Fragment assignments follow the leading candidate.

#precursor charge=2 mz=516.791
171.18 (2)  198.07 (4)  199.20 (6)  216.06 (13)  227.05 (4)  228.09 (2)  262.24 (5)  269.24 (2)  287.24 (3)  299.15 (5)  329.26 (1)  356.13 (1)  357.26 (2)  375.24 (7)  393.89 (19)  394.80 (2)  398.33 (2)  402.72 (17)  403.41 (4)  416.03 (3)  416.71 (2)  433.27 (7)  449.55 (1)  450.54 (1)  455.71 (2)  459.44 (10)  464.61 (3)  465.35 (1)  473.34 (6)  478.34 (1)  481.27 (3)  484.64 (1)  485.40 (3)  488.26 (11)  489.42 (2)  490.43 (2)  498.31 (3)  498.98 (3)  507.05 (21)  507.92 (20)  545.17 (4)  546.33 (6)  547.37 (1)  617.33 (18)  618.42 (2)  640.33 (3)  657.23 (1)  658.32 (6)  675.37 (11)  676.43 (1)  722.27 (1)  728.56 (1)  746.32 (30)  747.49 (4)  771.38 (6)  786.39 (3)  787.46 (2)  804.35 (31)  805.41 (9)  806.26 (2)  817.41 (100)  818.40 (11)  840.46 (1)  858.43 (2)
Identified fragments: [(262.24, "y2"), (375.24, "y3"), (488.26, "y4"), (617.33, "y5"), (746.32, "y6"), (817.41, "y7"), (473.34, "y8++"), (216.06, "b2"), (287.24, "b3"), (545.17, "b5"), (658.32, "b6"), (771.38, "b7"), (858.43, "b8"), (198.07, "b2-H2O"), (199.20, "b2-NH3"), (269.24, "b3-H2O"), (640.33, "b6-H2O"), (489.42, "y4 iso1"), (618.42, "y5 iso1"), (747.49, "y6 iso1"), (818.40, "y7 iso1")]
Candidates, best first:
#1 SKAEELLSR | 99%
PTMs: none; Chemical formula: C43H77N13O16; Calculated mass: 1031.5611 Da; Precursor neutral mass: 1031.567 Da

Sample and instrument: Sample origin: Homo sapiens. Conditions of this sample: material: cultured cells; health: colorectal cancer; mixed cell lines: SW480 (non-metastatic) and SW620 (metastatic). The peptides come from proteins digested with trypsin. The mass spectrometer used for acquisition was LTQ Orbitrap Velos. The fragment scans are low resolution (about ±0.5 m/z).